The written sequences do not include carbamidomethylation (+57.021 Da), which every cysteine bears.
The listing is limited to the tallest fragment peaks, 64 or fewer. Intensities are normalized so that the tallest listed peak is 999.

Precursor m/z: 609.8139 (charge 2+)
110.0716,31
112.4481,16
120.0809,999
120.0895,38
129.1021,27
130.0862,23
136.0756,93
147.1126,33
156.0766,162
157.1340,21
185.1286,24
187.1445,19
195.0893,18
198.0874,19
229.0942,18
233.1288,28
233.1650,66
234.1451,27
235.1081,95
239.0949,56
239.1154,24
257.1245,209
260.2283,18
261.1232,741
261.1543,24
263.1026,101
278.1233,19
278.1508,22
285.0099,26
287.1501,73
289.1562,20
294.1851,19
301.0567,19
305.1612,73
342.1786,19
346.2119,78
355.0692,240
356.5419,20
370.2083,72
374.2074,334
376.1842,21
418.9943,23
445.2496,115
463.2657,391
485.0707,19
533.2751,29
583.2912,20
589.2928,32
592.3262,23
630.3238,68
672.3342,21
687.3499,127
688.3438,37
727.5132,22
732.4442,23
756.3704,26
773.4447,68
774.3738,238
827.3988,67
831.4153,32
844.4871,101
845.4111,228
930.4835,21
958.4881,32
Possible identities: {"[Acetyl]-AFLASGPYLTH": "very strong"}
Mods: acetylation on the N-terminus; Error: +4.2 ppm; Protein's organism: Homo sapiens; Order not fixed by the main ion series: A1-F2
Peak assignments: imm H 110.0716 | imm F 120.0809 | imm Y 136.0756 | y1 156.0766 | internal LA-CO 157.1340 | internal LA 185.1286 | a2 233.1288 | y2-H2O 239.1154 | y2 257.1245 | b2 261.1232 | a3 346.2119 | y3 370.2083 | b3 374.2074 | b4 445.2496 | y4 533.2751 | b6 589.2928 | y5 630.3238 | y6 687.3499 | y7-H2O 756.3704 | y7 774.3738 | y8-H2O 827.3988 | b8-H2O 831.4153 | y8 845.4111 | y9 958.4881

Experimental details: The biological source of the sample is Homo sapiens. Recorded for this sample: method: Q Exactive, LC-MS/MS. Frag. method: HCD.